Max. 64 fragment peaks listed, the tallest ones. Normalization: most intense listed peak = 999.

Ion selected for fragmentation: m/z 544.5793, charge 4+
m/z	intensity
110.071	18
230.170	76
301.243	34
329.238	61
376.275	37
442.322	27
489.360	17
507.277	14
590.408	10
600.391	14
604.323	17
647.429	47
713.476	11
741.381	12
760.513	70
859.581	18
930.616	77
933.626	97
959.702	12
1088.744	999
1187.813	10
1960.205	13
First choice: NTDGK(+229.16)QDLDK(+229.16)LIK(+229.16)
Estimated confidence: strong, 90%
PTMs: a TMT 6/10/11-plex tag on K5, a TMT 6/10/11-plex tag on K10 and a TMT 6/10/11-plex tag on K13
Theoretical neutral mass: 2174.2879 Da
Mass error: +0.1 ppm
Backbone bonds with an ion: 5 of 12
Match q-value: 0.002
Neutral mass: 2174.288 Da
Order taken from the database: N1-T2, D3-D7, L8-D9, K10-L11
Assigned peaks: tag ion 230.17; y1 376.28; y2 489.36; y11 1960.21; y4 959.70; y6 1187.81

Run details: Sample from Homo sapiens. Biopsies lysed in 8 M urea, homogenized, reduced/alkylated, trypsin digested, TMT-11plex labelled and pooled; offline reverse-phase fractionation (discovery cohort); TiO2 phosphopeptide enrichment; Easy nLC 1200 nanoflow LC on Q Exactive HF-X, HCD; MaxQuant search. Sample conditions: material: esophageal biopsy; multiplexed: Barrett's esophagus, paired adjacent normal and non-Barrett's control biopsies. Cleaved with trypsin. The mass spectrometer was Q Exactive HF-X. Fragments with a clear isotope pattern were recalculated as singly charged ions.